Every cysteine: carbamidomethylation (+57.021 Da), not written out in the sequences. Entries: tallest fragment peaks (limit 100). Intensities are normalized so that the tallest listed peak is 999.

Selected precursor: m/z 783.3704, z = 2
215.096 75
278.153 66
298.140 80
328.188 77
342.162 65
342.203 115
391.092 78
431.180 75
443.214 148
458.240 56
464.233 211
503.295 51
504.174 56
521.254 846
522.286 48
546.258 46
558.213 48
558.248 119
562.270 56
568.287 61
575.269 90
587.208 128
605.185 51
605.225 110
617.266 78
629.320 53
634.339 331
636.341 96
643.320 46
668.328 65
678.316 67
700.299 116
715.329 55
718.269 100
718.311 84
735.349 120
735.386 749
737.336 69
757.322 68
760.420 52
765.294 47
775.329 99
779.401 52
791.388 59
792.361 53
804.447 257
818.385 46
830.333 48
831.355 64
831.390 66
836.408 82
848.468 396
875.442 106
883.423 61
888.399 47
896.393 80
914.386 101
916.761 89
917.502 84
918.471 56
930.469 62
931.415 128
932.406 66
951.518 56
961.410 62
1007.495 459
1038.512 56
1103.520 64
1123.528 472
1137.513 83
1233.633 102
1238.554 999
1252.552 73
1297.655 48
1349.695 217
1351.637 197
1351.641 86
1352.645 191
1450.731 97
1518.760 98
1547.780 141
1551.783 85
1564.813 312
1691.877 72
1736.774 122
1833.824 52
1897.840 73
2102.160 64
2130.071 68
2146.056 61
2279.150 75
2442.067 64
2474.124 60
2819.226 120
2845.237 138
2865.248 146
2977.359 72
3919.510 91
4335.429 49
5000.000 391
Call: DVIDDCLTIGWMK (prob. 0.99)
Monoisotopic mass: 1564.7266 Da
Bond coverage: 9 of 12
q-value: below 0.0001
Ions assigned:
* 278.15 = y2
* 328.19 = b3
* 391.09 = internal-DDC
* 443.21 = b4
* 458.24 = internal-TIGW
* 464.23 = y3
* 504.17 = internal-IDDC
* 521.25 = y4
* 562.27 = y9^2+
* 634.34 = y5
* 718.27 = b6
* 735.39 = y6
* 831.36 = b7
* 848.47 = y7
* 914.39 = b8-H2O
* 932.41 = b8
* 1123.53 = y9
* 1238.55 = y10
* 1351.64 = y11
* 1352.65 = y11 iso1

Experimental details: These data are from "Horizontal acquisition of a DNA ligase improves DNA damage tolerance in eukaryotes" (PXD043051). Source species: Adineta vaga. Sample conditions: material: whole animal soluble protein extract. Enzyme used for proteolysis: trypsin. For these measurements the instrument was timsTOF Pro.